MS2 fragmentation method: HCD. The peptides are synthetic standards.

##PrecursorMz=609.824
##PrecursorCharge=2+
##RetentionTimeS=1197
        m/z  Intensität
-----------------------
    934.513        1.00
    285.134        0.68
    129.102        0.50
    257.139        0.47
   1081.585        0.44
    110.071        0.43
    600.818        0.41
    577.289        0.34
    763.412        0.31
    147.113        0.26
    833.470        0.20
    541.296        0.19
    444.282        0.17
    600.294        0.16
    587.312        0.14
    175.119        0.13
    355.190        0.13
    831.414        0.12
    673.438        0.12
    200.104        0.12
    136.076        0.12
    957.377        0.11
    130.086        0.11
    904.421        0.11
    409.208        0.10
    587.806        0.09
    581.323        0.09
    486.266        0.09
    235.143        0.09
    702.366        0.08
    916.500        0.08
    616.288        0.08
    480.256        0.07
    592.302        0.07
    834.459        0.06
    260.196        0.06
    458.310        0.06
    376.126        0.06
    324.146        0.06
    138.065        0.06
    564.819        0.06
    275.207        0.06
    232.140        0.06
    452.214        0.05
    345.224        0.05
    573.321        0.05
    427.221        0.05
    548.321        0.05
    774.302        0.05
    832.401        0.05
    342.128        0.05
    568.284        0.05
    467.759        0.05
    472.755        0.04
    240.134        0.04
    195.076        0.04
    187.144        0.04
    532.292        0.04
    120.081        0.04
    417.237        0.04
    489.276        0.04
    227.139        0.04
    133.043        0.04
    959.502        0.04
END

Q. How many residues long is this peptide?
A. It has 10 residues.

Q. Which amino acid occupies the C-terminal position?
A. The residue is arginine (R).

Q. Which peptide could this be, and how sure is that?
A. HFTC(+57.02)SKIIGR (secure, 99%)

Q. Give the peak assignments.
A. y1 (175.119) | y2 (232.140) | y3 (345.224) | y4 (458.310) | y6 (673.438) | y7 (833.470) | y7²⁺ (417.237) | y8 (934.513) | y8²⁺ (467.759) | y9 (1081.585) | y9²⁺ (541.296) | b2 (285.134) | y8-H2O (916.500) | y9-H2O²⁺ (532.292) | a2 (257.139) | prec-H2O²⁺ (600.818) | immonium H (110.071) | immonium F (120.081) | immonium C(cam) (133.043)

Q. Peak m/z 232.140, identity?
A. The peak at m/z 232.140 belongs to y2, i.e. the last 2 residues (GR), charge 1+.

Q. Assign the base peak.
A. Identity of m/z 934.513: y8 - the last 8 residues (TCSKIIGR), charge 1+.

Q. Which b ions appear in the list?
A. b2.